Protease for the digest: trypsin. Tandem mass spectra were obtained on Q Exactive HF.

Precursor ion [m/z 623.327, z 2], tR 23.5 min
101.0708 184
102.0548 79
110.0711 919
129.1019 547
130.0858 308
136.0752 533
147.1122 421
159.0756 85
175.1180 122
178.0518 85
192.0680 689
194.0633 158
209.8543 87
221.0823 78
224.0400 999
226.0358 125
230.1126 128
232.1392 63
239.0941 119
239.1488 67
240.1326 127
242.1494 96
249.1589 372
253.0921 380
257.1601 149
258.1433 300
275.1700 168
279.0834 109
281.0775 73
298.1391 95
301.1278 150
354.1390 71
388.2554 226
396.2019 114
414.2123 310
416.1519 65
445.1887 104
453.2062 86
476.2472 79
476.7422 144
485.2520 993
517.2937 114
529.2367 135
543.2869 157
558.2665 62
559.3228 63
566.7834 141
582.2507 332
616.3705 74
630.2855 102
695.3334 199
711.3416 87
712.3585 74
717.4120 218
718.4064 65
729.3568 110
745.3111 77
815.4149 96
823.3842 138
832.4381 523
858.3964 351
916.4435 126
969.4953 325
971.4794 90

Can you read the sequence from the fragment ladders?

Neutral precursor mass: 1244.639 Da, from m/z 623.327 at charge 2+.

y series, C-terminal end first, starting from the mass of water plus a proton (19.018):
y1 147.1122: +128.0944 = K
y2 275.1700: +128.0578 = Q
y3 388.2554: +113.0854 = L/I
y4 517.2937: +129.0383 = E
y5 616.3705: +99.0768 = V
y6 717.4120: +101.0415 = T
y7 832.4381: +115.0261 = D
y8 969.4953: +137.0572 = H
Step from the last y ion to MH+: 276.15 = a gap consistent with L/I + Y

In the b series, reading runs from the N-terminus and begins at a proton (1.007):
b ion 414.2123: +413.2050 = an open gap
b ion 529.2367: +115.0244 = D
b ion 630.2855: +101.0488 = T
b ion 729.3568: +99.0713 = V
b ion 858.3964: +129.0396 = E
b ion 971.4794: +113.0830 = L/I
Gap from the last b ion to MH+ - H2O: 256.16 = a gap consistent with K + Q

What the steps support is <276.15>HDTVELQK; they leave the rest open. Any L could be I.

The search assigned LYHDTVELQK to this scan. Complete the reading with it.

Gap 276.15 -> LY (276.147)
Its calculated mass is 1244.640 Da, and the precursor gives 1244.639.

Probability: 99%
Fragment annotation:
101.0708  imm(Q)
102.0548  imm(E)
110.0711  imm(H)
129.1019  y1-H2O
130.0858  y1-NH3
136.0752  imm(Y)
147.1122  y1
242.1494  LQ internal
249.1589  a2
253.0921  HD internal
257.1601  y2-H2O
258.1433  y2-NH3
275.1700  y2
301.1278  YH internal
354.1390  HDT internal
388.2554  y3
396.2019  b3-H2O
414.2123  b3
416.1519  YHD internal
445.1887  DTVE internal
453.2062  HDTV internal
476.2472  y8-H2O^2
476.7422  y8-NH3^2
485.2520  y8^2
517.2937  y4
529.2367  b4
558.2665  y9-NH3^2
566.7834  y9^2
616.3705  y5
630.2855  b5
711.3416  b6-H2O
717.4120  y6
729.3568  b6
815.4149  y7-NH3
832.4381  y7
858.3964  b7
969.4953  y8
971.4794  b8